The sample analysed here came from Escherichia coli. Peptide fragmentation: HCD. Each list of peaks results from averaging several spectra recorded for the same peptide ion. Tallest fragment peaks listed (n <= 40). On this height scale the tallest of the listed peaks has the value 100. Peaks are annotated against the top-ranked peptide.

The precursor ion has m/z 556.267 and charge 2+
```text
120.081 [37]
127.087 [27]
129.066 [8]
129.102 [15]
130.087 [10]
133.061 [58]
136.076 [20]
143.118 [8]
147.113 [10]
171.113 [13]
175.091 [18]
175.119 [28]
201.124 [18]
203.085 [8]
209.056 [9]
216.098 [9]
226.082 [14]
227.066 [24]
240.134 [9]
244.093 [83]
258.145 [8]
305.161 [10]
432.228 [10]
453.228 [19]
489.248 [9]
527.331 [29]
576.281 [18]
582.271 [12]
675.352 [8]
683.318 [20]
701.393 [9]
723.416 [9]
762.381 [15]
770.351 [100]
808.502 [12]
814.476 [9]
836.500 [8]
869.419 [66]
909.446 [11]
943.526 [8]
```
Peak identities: 147.11 y1 +K, 432.23 y4 +PGM, 489.25 y5 +G, 576.28 y6 +S, 675.35 y7 +V, 762.38 y8 +S, 909.45 y9 +F, 203.09 b2 +AM, 129.10 y1-H2O, 130.09 y1-NH3, 175.09 a2, 120.08 Imm-F
Candidate: AMFSVSGPGMK
Confidence: almost certain
Modifications: none; Intensity explained: 21%; Backbone bonds with an ion: 7 of 10; Protein match: Bifunctional aspartokinase/homoserine dehydrogenase 1 (thrA, P00561); Protein's organism: Escherichia coli